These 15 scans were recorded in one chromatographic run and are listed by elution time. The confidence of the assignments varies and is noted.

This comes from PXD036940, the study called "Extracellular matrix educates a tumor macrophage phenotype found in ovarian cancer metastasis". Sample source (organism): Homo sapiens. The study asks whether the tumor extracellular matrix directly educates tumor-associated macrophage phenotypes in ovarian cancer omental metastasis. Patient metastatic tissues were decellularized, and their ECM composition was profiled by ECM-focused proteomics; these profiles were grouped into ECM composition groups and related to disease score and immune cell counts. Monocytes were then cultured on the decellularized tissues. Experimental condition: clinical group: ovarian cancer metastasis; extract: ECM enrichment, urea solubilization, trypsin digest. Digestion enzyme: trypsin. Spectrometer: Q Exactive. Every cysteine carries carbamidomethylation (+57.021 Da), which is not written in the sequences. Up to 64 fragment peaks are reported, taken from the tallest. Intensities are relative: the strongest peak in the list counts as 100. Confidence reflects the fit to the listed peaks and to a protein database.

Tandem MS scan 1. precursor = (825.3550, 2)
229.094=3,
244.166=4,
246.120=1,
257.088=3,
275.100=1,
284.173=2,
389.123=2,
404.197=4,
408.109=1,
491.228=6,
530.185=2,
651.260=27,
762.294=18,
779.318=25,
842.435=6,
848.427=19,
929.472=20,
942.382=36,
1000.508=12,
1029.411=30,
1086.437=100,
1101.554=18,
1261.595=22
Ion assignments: 229.09 b2; 284.17 y2; 389.12 b3; 842.44 y7; 929.47 y8; 1000.51 y9; 1101.55 y10; 1261.60 y11
Putative IDs: {"[Carbamyl]-NACCTASTSQELHK": "85%"}
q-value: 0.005
Observed mass: 1648.695 Da

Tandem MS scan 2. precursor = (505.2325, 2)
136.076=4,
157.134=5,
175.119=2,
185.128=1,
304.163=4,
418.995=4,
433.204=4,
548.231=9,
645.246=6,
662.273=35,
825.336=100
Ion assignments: 136.08 immonium Y; 157.13 a2; 175.12 y1; 185.13 b2; 304.16 y2; 433.20 y3; 548.23 y4; 645.25 y5-NH3; 662.27 y5; 825.34 y6
Putative IDs: {"ALYNDEER": "99%"}
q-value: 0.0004
Observed mass: 1008.450 Da

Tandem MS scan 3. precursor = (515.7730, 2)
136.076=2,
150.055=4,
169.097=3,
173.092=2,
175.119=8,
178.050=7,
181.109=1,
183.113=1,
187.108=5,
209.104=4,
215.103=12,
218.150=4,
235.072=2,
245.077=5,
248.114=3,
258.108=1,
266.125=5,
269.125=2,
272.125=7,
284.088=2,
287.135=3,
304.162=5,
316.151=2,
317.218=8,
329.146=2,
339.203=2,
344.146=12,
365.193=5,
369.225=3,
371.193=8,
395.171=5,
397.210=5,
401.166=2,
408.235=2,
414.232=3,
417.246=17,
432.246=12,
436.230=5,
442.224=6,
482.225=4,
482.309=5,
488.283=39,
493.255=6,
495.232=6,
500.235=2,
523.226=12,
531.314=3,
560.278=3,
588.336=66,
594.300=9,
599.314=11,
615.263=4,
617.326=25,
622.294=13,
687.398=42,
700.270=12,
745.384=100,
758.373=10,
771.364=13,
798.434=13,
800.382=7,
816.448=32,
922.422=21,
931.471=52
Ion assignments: 187.11 a2; 215.10 b2; 218.15 y2; 245.08 internal-DE; 272.13 internal-GVD; 316.15 a3; 317.22 y3; 344.15 b3; 371.19 internal-VGVD; 401.17 internal-DEVG; 414.23 y4-H2O; 432.25 y4; 482.23 b5-H2O; 500.24 b5; 531.31 y5; 588.34 y6; 687.40 y7; 798.43 y8-H2O; 816.45 y8; 931.47 y9
Putative IDs: {"VDEVGVDVAK": "99%"}
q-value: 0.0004
Observed mass: 1029.531 Da

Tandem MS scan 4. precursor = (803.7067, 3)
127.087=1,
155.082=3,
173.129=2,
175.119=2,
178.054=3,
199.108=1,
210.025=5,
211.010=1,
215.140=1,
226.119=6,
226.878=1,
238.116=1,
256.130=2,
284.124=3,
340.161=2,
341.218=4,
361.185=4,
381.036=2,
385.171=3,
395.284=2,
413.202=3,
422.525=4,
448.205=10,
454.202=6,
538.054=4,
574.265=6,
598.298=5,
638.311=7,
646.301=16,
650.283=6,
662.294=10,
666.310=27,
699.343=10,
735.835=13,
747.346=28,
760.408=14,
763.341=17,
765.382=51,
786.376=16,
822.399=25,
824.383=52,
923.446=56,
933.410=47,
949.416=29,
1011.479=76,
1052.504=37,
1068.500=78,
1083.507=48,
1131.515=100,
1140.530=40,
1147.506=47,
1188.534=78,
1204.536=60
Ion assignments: 175.12 y1; 256.13 internal-TGP; 284.12 internal-GP[Oxidation]P[Oxidation]; 340.16 internal-GPQG; 361.19 y3; 385.17 b4; 646.30 y6; 650.28 b7-H2O; 747.35 y7; 824.38 b9; 923.45 b10; 933.41 y9; 1147.51 y11; 1204.54 y12
Putative IDs: {"TGP[Oxidation]P[Oxidation]GP[Oxidation]P[Oxidation]GVVGPQGP[Oxidation]TGETGPMGER": "20%", "TGP[Oxidation]P[Oxidation]GP[Oxidation]P[Oxidation]GVVGP[Oxidation]QGPTGETGPMGER": "10%"}
Positional isomers that this scan does not fully resolve.
Observed mass: 2408.098 Da

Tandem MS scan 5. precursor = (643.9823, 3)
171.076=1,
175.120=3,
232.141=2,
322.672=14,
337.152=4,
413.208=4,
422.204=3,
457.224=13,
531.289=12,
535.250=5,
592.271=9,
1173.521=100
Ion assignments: 171.08 internal-P[Oxidation]G; 175.12 y1; 232.14 y2; 322.67 y6^2+; 422.20 b5; 531.29 y5; 535.25 b6; 592.27 b7; 1173.52 b13
Putative IDs: {"GPP[Oxidation]GPP[Oxidation]GPP[Oxidation]GEQGLP[Oxidation]GLEGR": "15%", "GP[Oxidation]PGPP[Oxidation]GPP[Oxidation]GEQGLP[Oxidation]GLEGR": "15%"}
Positional isomers that this scan does not fully resolve.
Observed mass: 1928.925 Da

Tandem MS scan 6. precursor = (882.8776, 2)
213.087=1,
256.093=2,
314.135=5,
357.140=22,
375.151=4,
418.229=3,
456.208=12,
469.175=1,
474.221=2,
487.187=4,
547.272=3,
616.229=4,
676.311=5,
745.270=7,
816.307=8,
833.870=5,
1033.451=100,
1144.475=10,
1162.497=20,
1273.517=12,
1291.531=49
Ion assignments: 256.09 b2-H2O; 357.14 b3-H2O; 375.15 b3; 418.23 y4; 456.21 b4-H2O; 474.22 b4; 487.19 internal-EEPM; 547.27 y5; 616.23 internal-PMEEE; 676.31 y6; 745.27 internal-PMEEEE; 1033.45 y9; 1144.48 y10-H2O; 1162.50 y10; 1273.52 y11-H2O; 1291.53 y11
Putative IDs: {"[Carbamyl]-TETVEEPMEEEEAAK": "85%"}
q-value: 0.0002
Observed mass: 1763.741 Da

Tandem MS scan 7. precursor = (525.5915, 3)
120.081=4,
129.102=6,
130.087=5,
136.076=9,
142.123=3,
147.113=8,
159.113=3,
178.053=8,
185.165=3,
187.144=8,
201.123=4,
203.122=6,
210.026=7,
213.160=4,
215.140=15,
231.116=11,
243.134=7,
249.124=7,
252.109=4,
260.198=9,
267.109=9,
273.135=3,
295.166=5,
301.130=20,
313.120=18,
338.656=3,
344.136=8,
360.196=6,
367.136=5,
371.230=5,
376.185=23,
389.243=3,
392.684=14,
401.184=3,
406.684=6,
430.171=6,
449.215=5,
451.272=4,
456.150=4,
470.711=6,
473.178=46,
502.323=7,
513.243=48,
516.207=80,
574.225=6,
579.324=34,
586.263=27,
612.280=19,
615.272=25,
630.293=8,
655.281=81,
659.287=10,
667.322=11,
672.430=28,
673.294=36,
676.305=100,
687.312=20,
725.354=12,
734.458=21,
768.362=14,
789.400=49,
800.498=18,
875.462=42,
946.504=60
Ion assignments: 129.10 y1-H2O; 130.09 y1-NH3; 136.08 immonium Y; 147.11 y1; 201.12 internal-IS; 215.14 internal-EI-CO; 243.13 internal-EI; 252.11 internal-HN; 267.11 internal-HE; 273.14 internal-YH-CO; 301.13 internal-YH; 338.66 y5^2+; 344.14 b2; 367.14 internal-HND; 376.19 y3; 473.18 b3; 513.24 y4; 586.26 b4; 655.28 b5-H2O; 673.29 b5; 676.31 y5; 768.36 b6-H2O
Putative IDs: {"[Carbamyl]-YHEISIIYHNDK": "90%"}
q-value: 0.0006
Observed mass: 1573.753 Da

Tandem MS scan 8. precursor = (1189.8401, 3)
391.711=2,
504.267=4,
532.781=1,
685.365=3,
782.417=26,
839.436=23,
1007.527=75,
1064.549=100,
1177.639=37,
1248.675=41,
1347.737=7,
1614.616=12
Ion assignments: 391.71 y8^2+; 504.27 y11^2+; 532.78 y12^2+; 685.37 y7; 782.42 y8; 839.44 y9; 1007.53 y11; 1064.55 y12; 1177.64 y13; 1248.68 y14; 1347.74 y15
Putative IDs: {"DDESCPDLPHSCSCSETNEVALGPAGPP[Oxidation]GGP[Oxidation]GLR": "35%"}
Observed mass: 3566.498 Da

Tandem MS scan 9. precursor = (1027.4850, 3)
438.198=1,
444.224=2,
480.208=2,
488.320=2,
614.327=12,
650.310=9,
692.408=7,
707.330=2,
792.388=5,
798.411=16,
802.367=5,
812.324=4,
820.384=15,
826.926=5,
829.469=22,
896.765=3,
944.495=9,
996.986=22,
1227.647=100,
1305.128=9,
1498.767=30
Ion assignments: 438.20 internal-P[Oxidation]GPP[Oxidation]G; 488.32 y4; 614.33 y11^2+; 692.41 y6; 798.41 y15^2+; 826.93 y16^2+; 829.47 y7; 944.50 y8; 1227.65 y11; 1305.13 y26^2+; 1498.77 y14
Putative IDs: {"GFP[Oxidation]GPP[Oxidation]GP[Oxidation]DGLP[Oxidation]GSMGPP[Oxidation]GTPSVDHGFLVTR": "20%", "GFP[Oxidation]GPP[Oxidation]GPDGLP[Oxidation]GSM[Oxidation]GPP[Oxidation]GTPSVDHGFLVTR": "15%"}
Positional isomers that this scan does not fully resolve.
Observed mass: 3079.433 Da

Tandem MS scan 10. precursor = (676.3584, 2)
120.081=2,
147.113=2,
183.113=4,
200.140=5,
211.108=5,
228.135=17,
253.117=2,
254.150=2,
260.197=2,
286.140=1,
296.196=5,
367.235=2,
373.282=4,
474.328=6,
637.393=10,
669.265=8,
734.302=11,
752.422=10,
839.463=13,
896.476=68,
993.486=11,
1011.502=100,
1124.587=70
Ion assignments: 147.11 y1; 200.14 a2; 211.11 b2-NH3; 228.14 b2; 260.20 y2; 286.14 internal-LDG; 373.28 y3; 474.33 y4; 637.39 y5; 752.42 y6; 896.48 y8; 993.49 y9-H2O; 1011.50 y9; 1124.59 y10
Putative IDs: {"LNLDGSN[Deamidated]YTLLK": "99%"}
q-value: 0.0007
Observed mass: 1350.702 Da

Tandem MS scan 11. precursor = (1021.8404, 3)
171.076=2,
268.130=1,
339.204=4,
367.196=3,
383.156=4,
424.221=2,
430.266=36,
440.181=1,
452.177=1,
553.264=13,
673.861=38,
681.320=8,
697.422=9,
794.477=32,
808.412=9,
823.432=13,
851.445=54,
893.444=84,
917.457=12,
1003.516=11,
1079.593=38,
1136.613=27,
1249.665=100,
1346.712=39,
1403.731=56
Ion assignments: 171.08 internal-P[Oxidation]G; 268.13 internal-P[Oxidation]GP; 367.20 internal-P[Oxidation]GPV; 383.16 internal-P[Oxidation]GPD; 424.22 internal-P[Oxidation]GPVG; 430.27 y4; 440.18 internal-P[Oxidation]GPDG; 553.26 internal-P[Oxidation]GPVGE; 673.86 y14^2+; 697.42 y7; 794.48 y8; 808.41 y17^2+; 893.44 y19^2+; 1003.52 b11-H2O; 1079.59 y11; 1136.61 y12; 1249.67 y13; 1346.71 y14; 1403.73 y15
Putative IDs: {"GIP[Oxidation]GPVGEQGLP[Oxidation]GSP[Oxidation]GPDGPP[Oxidation]GPMGPPGLP[Oxidation]GLK": "35%"}
Observed mass: 3062.499 Da

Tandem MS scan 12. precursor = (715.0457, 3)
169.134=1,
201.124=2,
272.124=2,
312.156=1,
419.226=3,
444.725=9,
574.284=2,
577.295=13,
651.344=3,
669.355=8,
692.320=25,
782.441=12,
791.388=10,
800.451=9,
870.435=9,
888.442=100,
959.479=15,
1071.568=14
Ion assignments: 201.12 b2; 272.12 internal-VGD; 312.16 internal-PVN[Deamidated]; 419.23 y4; 444.73 y9^2+; 574.28 b6; 577.30 y6; 669.36 b7-H2O; 692.32 y7; 782.44 b8-H2O; 791.39 y8; 800.45 b8; 870.44 y9-H2O; 888.44 y9; 959.48 y10; 1071.57 b11
Putative IDs: {"SLTQGSLIVGDLAPVN[Deamidated]GTSQGK": "90%"}
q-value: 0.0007
Observed mass: 2142.115 Da

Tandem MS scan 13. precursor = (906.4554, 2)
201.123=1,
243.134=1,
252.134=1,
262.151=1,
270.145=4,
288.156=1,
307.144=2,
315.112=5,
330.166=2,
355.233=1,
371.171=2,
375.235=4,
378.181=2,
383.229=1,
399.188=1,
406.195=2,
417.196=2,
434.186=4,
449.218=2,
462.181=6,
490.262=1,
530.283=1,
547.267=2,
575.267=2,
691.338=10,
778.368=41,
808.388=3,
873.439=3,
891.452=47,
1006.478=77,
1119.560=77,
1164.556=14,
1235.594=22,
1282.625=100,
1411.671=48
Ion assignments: 201.12 b2; 243.13 internal-LE; 262.15 y2; 270.15 b3-H2O; 288.16 b3; 330.17 internal-SLE; 375.24 y3; 383.23 b4-H2O; 406.20 internal-LEY; 417.20 internal-SSLE; 490.26 y4; 530.28 b5; 691.34 y6; 778.37 y7; 873.44 y8-H2O; 891.45 y8; 1006.48 y9; 1119.56 y10; 1282.63 y11; 1411.67 y12
Putative IDs: {"LSSLEYLDLSSNN[Deamidated]LSR": "95%"}
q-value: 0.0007
Observed mass: 1810.896 Da

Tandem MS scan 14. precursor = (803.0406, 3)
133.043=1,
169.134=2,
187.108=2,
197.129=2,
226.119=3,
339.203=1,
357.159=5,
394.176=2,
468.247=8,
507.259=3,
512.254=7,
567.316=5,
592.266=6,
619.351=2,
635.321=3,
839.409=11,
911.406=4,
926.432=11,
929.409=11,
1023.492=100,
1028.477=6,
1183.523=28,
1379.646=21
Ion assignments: 133.04 immonium C(cam); 169.13 internal-VP-CO; 187.11 a2; 197.13 internal-VP; 226.12 internal-PQ; 339.20 internal-PQL; 357.16 internal-PVC; 394.18 y3; 468.25 internal-PQLE; 507.26 y4; 512.25 y9^2+; 567.32 internal-PQLEV; 592.27 y10^2+; 635.32 y5; 839.41 y7; 926.43 y8; 929.41 b8; 1023.49 y9; 1028.48 b9; 1183.52 y10; 1379.65 y12
Putative IDs: {"N[Deamidated]VSCPQLEVPVCPSGFQLSCK": "65%", "NVSCPQ[Deamidated]LEVPVCPSGFQLSCK": "20%"}
Positional isomers that this scan does not fully resolve.
Observed mass: 2406.100 Da

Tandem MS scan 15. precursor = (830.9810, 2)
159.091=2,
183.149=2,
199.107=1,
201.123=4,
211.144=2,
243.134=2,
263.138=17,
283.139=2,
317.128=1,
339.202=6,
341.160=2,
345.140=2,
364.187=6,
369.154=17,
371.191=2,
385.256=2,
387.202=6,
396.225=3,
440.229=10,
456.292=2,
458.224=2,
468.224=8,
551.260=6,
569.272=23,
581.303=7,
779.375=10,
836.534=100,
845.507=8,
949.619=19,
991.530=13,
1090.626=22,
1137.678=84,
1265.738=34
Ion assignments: 183.15 internal-PL-CO; 211.14 internal-PL; 283.14 b3; 317.13 internal-QGM; 339.20 internal-PLQ; 385.26 y3; 396.23 b4; 456.29 y4; 581.30 b6; 836.53 y8; 949.62 y9; 1137.68 y11; 1265.74 y12
Putative IDs: {"[Carbamyl]-AAPLQGMLPGLLAPLR": "85%"}
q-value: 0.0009
Observed mass: 1659.947 Da